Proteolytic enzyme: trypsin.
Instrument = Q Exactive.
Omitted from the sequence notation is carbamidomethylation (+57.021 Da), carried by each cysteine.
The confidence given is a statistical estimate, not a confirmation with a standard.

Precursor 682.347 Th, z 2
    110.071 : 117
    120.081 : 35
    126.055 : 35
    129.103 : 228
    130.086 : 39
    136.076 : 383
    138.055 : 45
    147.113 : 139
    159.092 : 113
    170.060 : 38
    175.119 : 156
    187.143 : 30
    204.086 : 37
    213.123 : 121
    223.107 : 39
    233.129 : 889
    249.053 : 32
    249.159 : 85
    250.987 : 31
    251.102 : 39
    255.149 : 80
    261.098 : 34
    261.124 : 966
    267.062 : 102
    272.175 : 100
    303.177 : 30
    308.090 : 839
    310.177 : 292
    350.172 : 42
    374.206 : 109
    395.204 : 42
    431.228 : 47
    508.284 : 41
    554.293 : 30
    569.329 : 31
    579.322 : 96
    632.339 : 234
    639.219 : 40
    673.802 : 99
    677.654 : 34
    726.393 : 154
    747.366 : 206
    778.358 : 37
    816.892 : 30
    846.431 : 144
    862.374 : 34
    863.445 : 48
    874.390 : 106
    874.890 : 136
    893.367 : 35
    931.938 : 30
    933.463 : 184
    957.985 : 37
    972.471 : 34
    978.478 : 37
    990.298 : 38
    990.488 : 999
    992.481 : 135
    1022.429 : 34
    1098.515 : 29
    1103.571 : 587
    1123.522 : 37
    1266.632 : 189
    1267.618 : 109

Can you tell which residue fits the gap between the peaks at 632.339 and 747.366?
Here the gap is 115.027, a match for aspartate (D) with its residue mass of 115.027.

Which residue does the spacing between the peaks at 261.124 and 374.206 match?
The gap equals 113.082 and corresponds to leucine or isoleucine (L/I), which has a residue mass of 113.084.

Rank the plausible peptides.
PYIGSVDSEIQR (confidence 99%)

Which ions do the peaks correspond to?
136.08 [immonium Y]; 175.12 [y1]; 233.13 [a2]; 261.12 [b2]; 303.18 [y2]; 374.21 [b3]; 431.23 [b4]; 632.34 [y5]; 747.37 [y6]; 846.43 [y7]; 933.46 [y8]; 972.47 [y9-H2O]; 990.49 [y9]; 1103.57 [y10]; 1266.63 [y11]

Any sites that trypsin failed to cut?
Missed sites: 0.

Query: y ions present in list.
y1, y2, y5, y6, y7, y8, y9, y10 and y11.